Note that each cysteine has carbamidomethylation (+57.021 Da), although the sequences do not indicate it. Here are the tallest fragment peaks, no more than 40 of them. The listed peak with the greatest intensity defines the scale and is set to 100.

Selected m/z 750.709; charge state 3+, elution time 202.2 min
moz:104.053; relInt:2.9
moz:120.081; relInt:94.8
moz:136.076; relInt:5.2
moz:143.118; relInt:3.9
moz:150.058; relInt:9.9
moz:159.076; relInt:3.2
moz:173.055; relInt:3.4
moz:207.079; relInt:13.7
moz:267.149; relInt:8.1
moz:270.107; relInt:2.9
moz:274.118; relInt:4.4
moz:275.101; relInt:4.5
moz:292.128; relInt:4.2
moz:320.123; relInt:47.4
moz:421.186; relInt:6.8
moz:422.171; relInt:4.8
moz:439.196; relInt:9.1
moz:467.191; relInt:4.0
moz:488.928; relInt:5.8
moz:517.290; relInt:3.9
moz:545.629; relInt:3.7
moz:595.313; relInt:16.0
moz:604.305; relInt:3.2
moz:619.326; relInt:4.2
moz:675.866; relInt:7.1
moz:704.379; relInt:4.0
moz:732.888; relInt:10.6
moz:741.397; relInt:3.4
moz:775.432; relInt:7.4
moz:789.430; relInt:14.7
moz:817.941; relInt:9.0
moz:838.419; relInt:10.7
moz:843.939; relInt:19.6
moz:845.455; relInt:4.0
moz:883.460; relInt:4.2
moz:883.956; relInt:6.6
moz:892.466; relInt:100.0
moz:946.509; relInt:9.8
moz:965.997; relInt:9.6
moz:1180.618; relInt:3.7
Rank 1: GDFFPPERPQQLPHGLGGIGM [probable, 90%]
PTMs: none
Molecular formula: C102H152N28O28S
Calculated monoisotopic mass: 2249.1052 Da
From protein: Heterogeneous nuclear ribonucleoprotein M (HNRNPM, P52272)
Protein positions: 286-306
Protein's organism: Homo sapiens
Residues whose order the peaks leave open: G1-D2, P6-L12, P13-H14, G15-I19
Peak assignments: 104.053 immonium M | 120.081 immonium F | 150.058 y1 | 173.055 b2 | 207.079 y2 | 292.128 a3 | 320.123 b3 | 439.196 a4 | 467.191 b4 | 604.305 y7 | 838.419 y9 | 843.939 y16++ | 883.460 y17-H2O++ | 883.956 y17-NH3++ | 892.466 y17++

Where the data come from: The sample was obtained from Homo sapiens. The peptide ions were fragmented by HCD.